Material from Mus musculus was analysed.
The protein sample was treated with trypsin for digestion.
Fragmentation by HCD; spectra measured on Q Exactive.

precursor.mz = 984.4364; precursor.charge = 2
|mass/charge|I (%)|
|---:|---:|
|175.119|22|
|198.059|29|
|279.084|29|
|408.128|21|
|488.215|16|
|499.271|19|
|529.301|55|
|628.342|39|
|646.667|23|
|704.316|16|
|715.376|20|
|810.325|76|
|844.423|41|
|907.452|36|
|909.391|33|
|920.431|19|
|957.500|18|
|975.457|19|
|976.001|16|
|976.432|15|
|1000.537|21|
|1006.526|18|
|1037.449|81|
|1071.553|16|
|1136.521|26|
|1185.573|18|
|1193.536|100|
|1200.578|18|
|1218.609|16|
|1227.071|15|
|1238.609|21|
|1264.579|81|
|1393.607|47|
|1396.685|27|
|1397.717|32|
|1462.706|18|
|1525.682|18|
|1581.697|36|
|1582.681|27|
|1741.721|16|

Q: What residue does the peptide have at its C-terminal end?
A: Residue: arginine (R).

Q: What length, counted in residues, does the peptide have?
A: Its length is 17 residues.

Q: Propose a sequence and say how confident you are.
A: LLC(+57.02)GMEAGVQVSC(+57.02)MQER
Reliability: 0.90

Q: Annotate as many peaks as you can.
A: 175.119 is y1, 704.316 is b6, 810.325 is y6, 909.391 is y7, 975.457 is parent-H2O^2+, 1037.449 is y8, 1136.521 is y9, 1193.536 is y10, 1264.579 is y11, 1393.607 is y12, 1581.697 is y14, 1741.721 is y15

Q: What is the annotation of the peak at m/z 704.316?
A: At m/z 704.316 the ion is b6, which denotes the first 6 residues (LLCGME), charge 1+.